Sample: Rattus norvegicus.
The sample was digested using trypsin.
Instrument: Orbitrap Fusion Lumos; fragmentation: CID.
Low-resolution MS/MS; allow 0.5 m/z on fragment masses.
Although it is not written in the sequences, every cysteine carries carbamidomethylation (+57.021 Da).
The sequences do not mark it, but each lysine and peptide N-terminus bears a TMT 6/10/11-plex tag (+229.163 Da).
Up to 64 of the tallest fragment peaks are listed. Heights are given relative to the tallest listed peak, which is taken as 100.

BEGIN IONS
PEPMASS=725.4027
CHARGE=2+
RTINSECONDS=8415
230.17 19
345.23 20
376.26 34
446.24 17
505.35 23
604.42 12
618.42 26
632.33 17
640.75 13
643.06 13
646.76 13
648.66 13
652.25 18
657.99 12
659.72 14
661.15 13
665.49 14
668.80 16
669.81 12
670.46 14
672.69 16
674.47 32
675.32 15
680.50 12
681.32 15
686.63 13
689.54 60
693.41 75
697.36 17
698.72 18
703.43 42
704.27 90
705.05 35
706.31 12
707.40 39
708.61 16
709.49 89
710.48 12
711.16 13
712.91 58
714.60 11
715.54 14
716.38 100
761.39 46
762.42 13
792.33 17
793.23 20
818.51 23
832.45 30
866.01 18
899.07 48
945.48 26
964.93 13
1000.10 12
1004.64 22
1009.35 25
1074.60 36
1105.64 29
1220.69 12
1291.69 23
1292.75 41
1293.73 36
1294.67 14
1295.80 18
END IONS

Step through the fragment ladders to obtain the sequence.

The uncharged mass of the precursor at m/z 725.4027 (2+) is 1448.791 Da.

y series, C-terminal end first, starting from the mass of water plus a proton (19.018):
y1 376.26: +357.24 = K(+229.16)
y2 505.35: +129.09 = E
y3 618.42: +113.07 = L/I
y4 689.54: +71.12 = A
y5 818.51: +128.97 = E
y6 1004.64: +186.13 = W
y7 1105.64: +101.00 = T
Delta mass, final y ion to intact peptide (MH+): 344.16 = D with the terminal +229.16

b series, N-terminal end first, starting from the mass of a proton (1.007):
b1 345.23: +344.22 = D with the terminal +229.16
b2 446.24: +101.01 = T
b3 632.33: +186.09 = W
b4 761.39: +129.06 = E
b5 832.45: +71.06 = A
b6 945.48: +113.03 = L/I
b7 1074.60: +129.12 = E
Mass difference, last b ion to MH+ minus H2O: 357.19 = K(+229.16)

This spectrum was matched to DTWEALEK, which has a computed mass of 1448.792 Da. Caveat: nothing in these steps tells L from I.

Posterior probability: 99%
Ion assignments:
p-H2O++	716.38
y4	689.54
b4	761.39
b7	1074.60
y1	376.26
b5	832.45
y7	1105.64
y3	618.42
b6	945.48
y5	818.51
y2	505.35
y6	1004.64
b1	345.23
b3	632.33
b2	446.24
b4 M+1	762.42
a3	604.42